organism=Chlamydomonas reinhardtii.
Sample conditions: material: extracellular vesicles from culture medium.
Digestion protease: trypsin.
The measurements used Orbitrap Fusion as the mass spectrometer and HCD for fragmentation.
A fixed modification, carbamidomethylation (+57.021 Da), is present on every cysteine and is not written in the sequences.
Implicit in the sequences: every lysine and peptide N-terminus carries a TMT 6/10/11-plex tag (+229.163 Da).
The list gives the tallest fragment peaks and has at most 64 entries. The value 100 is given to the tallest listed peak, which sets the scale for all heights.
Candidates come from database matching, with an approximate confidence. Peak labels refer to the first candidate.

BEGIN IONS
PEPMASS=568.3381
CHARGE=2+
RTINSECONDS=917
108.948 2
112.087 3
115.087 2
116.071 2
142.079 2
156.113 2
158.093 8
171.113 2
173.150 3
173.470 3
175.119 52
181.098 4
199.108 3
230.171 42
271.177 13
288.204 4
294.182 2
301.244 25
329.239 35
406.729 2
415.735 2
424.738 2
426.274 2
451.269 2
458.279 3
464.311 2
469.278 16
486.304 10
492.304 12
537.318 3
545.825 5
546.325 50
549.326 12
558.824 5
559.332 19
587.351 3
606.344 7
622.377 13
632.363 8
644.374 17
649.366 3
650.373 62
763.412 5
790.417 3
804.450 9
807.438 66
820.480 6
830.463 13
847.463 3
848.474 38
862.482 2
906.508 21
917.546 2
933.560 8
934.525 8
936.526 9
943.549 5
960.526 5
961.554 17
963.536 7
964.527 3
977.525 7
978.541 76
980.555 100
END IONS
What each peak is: y7 (807.438); b4 (650.373); y1 (175.119); intact tag (230.171); b6 (848.474); b1 (329.239); a1 (301.244); precursor-H2O^2+ (559.332); y6 (644.374); b7 (961.554); y4-NH3 (469.278); y2-NH3 (271.177); b6-H2O (830.463); a4 (622.377); b3 (549.326); b2 (492.304); y4 (486.304); b4-H2O (632.363); y1-NH3 (158.093); a7 (933.560); a6 (820.480); b7-H2O (943.549); y2 (288.204); internal TP-H2O (181.098); y5 (587.351); y7-NH3 (790.417); imm R-NH3 (112.087); internal TP (199.108); a2 (464.311); internal TP-CO (171.113); y5^2+ (294.182)
Interpretation: VYGTPTLR (firm)
Elemental formula: C49[13C]4H87N12[15N]O14
Theoretical neutral mass: 1134.6600 Da
Mass error: +1.5 ppm
Backbone bonds with an ion: 6 of 7
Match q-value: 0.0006
Taxon: Chlamydomonas reinhardtii